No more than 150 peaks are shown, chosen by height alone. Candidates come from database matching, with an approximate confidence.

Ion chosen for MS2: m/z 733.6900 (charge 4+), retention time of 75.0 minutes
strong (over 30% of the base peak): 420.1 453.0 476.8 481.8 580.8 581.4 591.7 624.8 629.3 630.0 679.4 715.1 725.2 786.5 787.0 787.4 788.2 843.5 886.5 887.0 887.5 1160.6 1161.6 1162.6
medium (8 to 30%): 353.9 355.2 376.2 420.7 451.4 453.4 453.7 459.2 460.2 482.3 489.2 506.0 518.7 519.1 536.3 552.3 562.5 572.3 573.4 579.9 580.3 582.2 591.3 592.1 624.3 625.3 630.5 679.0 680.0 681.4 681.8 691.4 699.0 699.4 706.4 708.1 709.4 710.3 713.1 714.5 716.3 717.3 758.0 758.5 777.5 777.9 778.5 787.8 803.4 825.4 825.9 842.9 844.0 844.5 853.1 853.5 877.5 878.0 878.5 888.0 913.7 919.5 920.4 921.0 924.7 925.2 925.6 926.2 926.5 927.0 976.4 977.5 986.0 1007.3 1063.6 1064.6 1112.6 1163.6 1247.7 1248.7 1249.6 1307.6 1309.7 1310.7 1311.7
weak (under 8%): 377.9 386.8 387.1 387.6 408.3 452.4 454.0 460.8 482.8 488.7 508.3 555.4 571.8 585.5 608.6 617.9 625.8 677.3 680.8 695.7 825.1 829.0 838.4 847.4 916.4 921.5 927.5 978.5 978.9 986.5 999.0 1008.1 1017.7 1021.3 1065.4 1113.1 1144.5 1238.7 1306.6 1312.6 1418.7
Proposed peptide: (tmtpro)-APGK(tmtpro)PVVVASGLSPSGPIHLGNLR, probability 99%
Precursor mass error: -0.2 ppm; Share of listed intensity explained: 29%; Bonds covered: 15 of 23; Protein match: Lysine--tRNA ligase (lysS, A0A291QD73); Location: 27-50; Taxon: Streptomyces formicae; Residues the ladder does not order: P2-K4, P5-V6, P17-H19, G21-R24
Explained peaks:
459.2 → y(4)
572.3 → y(5) +L
919.5 → y(8) +PIH
976.4 → y(9) +G
488.7 → y(9)++
1063.6 → y(10) +S
1160.6 → y(11) +P
580.8 → y(11)++
1247.7 → y(12) +S
624.8 → y(12)++
887.5 → y(18)++
376.2 → b(1) +(tmtpro)-A
481.8 → b(4)++ +PGK(tmtpro)
579.9 → b(6)++ +PV
629.3 → b(7)++ +V
679.4 → b(8)++ +V
714.5 → b(9)++ +A
758.0 → b(10)++ +S
786.5 → b(11)++ +G
843.5 → b(12)++ +L
887.0 → b(13)++ +S
1007.3 → b(16)++ +PSG
555.4 → y(5)-NH3
691.4 → y(6)-H2O
709.4 → y(6) or y(14)++
1064.6 → y(10) isotope

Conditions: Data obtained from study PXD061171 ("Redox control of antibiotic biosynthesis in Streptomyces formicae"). Material from Streptomyces formicae was analysed. Experimental condition: material: whole-cell biomass; medium: SFM agar; time: 5 days growth. Digestion protease: trypsin. The fragmentation method was CID, and the measurements were made on Orbitrap Eclipse. Expect fragment mass errors of up to 0.5 m/z.